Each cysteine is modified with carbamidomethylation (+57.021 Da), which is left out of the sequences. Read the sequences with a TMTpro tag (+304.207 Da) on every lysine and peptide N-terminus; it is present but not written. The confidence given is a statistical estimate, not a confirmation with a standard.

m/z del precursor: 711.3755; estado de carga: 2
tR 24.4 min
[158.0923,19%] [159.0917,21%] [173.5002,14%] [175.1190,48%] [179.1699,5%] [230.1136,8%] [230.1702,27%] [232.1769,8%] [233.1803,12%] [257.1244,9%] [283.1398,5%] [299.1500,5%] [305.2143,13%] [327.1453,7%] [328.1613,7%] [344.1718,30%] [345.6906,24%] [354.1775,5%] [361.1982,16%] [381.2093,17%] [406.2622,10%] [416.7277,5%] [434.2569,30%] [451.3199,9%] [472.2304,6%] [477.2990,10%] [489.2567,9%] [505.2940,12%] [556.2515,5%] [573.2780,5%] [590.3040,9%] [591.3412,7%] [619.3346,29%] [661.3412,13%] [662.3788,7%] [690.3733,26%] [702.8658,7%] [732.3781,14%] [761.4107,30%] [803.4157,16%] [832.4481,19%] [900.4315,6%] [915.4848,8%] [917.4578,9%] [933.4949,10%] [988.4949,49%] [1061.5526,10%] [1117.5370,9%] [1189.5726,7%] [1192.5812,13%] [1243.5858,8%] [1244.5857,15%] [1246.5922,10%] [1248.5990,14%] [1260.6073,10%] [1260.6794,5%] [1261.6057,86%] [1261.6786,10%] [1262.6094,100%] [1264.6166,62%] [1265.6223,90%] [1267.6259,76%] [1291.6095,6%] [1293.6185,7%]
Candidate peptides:
1. EANAAATQWR | 99%
Mods: only the fixed ones
Precursor error: -1.3 ppm
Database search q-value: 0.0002
Neutral mass: 1420.736 Da
Explained peaks:
ion	m/z
y1-NH3	158.09
immonium W	159.09
y1	175.12
internal-ANA	257.12
tag ion	305.21
internal-ANAA	328.16
y2-NH3	344.17
y2	361.20
a1	406.26
b1	434.26
y3-NH3	472.23
a2	477.30
y3	489.26
b2	505.29
y4-NH3	573.28
y4	590.30
a3	591.34
b3	619.33
y5	661.34
a4	662.38
b4	690.37
p-NH3 2+	702.87
y6	732.38
b5	761.41
y7	803.42
b6	832.45
y8-NH3	900.43
b7-H2O	915.48
y8	917.46
b7	933.49
y9	988.49
b8	1061.55

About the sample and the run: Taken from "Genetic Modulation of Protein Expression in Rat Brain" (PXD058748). This one is from Rattus norvegicus. The enzyme used for digestion was trypsin. The instrument in this experiment was Orbitrap Fusion; ions were fragmented by HCD.